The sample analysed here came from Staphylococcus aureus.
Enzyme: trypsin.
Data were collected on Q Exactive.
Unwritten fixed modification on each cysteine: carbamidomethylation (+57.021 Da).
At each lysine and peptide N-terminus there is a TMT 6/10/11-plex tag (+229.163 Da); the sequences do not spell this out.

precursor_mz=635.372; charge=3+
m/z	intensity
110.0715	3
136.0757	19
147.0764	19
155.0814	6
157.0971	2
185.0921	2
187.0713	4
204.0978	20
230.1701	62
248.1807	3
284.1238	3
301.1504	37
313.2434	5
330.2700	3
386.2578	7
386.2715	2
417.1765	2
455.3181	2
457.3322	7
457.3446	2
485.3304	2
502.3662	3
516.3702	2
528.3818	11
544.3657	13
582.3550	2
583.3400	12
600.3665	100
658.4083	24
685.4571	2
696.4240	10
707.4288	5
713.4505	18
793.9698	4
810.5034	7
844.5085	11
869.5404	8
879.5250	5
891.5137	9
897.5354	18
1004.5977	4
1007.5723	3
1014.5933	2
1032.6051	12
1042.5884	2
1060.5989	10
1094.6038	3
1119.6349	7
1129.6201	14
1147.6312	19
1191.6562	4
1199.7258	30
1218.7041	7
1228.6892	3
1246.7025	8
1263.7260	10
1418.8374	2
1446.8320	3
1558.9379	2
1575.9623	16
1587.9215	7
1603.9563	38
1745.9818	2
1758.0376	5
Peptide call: RVDIPSYSVKPGQ
Estimated confidence: high
Other candidates: -
Chemical formula: C80[13C]8H144N20[15N]2O24
Monoisotopic mass: 1903.0933 Da
Bond coverage: 11 of 12
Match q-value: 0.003
Source protein: Small ribosomal subunit protein uS4 (rpsD, P66562)
Protein positions: 125-137
Precursor neutral mass: 1903.094 Da
Peptide ends: one end was not made by the enzyme
Order not fixed by the main ion series: V2-D3
Assigned peaks: 147.0764 (y(1) +Q), 204.0978 (y(2) +G), 301.1504 (y(3) +P), 658.4083 (y(4) +K), 844.5085 (y(6) +SV), 1007.5723 (y(7) +Y), 1094.6038 (y(8) +S), 1191.6562 (y(9) +P), 386.2715 (b(1) +R), 600.3665 (b(3) +VD), 713.4505 (b(4) +I), 810.5034 (b(5) +P), 897.5354 (b(6) +S), 1060.5989 (b(7) +Y), 1147.6312 (b(8) +S), 1246.7025 (b(9) +V), 1603.9563 (b(10) +K), 1758.0376 (b(12) +PG), 879.5250 (b(12)^2+), 187.0713 (y(2)-NH3), 284.1238 (y(3)-NH3), 582.3550 (b(3)-H2O), 583.3400 (b(3)-NH3), 696.4240 (b(4)-NH3), 1042.5884 (b(7)-H2O), 1129.6201 (b(8)-H2O), 1228.6892 (b(9)-H2O), 793.9698 (b(10)-NH3^2+), 457.3446 (a(2)), 685.4571 (a(4)), 869.5404 (a(6)), 1032.6051 (a(7)), 1119.6349 (a(8)), 1218.7041 (a(9)), 1575.9623 (a(10)), 155.0814 (int. PG), 157.0971 (int. PS-CO), 185.0921 (int. PS), 455.3181 (int. KP), 457.3322 (int. VK), 544.3657 (int. SVK), 707.4288 (int. YSVK), 891.5137 (int. PSYSVK), 136.0757 (imm(Y)), 230.1701 (intact tag)